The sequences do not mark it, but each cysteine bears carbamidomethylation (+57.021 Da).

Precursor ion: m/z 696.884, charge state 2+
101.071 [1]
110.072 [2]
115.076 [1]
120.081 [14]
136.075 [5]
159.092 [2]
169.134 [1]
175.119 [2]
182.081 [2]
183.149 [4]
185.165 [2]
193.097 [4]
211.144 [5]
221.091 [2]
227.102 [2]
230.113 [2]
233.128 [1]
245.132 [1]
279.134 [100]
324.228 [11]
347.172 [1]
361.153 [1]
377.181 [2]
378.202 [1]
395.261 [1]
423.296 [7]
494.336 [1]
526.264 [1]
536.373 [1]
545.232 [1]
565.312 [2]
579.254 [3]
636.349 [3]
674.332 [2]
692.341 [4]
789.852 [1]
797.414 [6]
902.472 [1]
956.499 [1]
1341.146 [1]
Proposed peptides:
1. IMTQFAPILVPY | confident, 99%
Molecular formula: C68H105N13O16S; Theoretical neutral mass: 1391.7523 Da; Bonds covered: 6 of 11; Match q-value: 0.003; Precursor neutral mass: 1391.753 Da; Order not shown by the fragments: I1-M2, T3-A6, P7-I8
Marked peaks:
101.071 [1] (Q immonium)
110.072 [2] (?)
115.076 [1] (?)
120.081 [14] (F immonium)
136.075 [5] (Y immonium)
159.092 [2] (?)
169.134 [1] (?)
175.119 [2] (?)
182.081 [2] (y1)
183.149 [4] (int(PI-CO))
185.165 [2] (?)
193.097 [4] (?)
211.144 [5] (int(PI))
221.091 [2] (?)
227.102 [2] (?)
230.113 [2] (int(TQ))
233.128 [1] (?)
245.132 [1] (b2)
279.134 [100] (y2)
324.228 [11] (int(PIL))
347.172 [1] (int(QFA))
361.153 [1] (int(MTQ))
377.181 [2] (int(TQF))
378.202 [1] (y3)
395.261 [1] (?)
423.296 [7] (int(PILV))
494.336 [1] (?)
526.264 [1] (?)
536.373 [1] (?)
545.232 [1] (?)
565.312 [2] (?)
579.254 [3] (?)
636.349 [3] (?)
674.332 [2] (b6-H2O)
692.341 [4] (b6)
789.852 [1] (?)
797.414 [6] (?)
902.472 [1] (b8)
956.499 [1] (?)
1341.146 [1] (?)

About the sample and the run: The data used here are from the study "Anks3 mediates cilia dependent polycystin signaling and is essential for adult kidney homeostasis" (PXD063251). The biological material was derived from Mus musculus. Conditions of this sample: strain: Pkd1 flox/flox; Pax8rtTA; TetOCre; material: primary kidney cell culture; extract: anti-Anks3 immunoprecipitate, 75 kDa gel band. Digestion of the proteins employed trypsin. Instrument: Q Exactive Plus.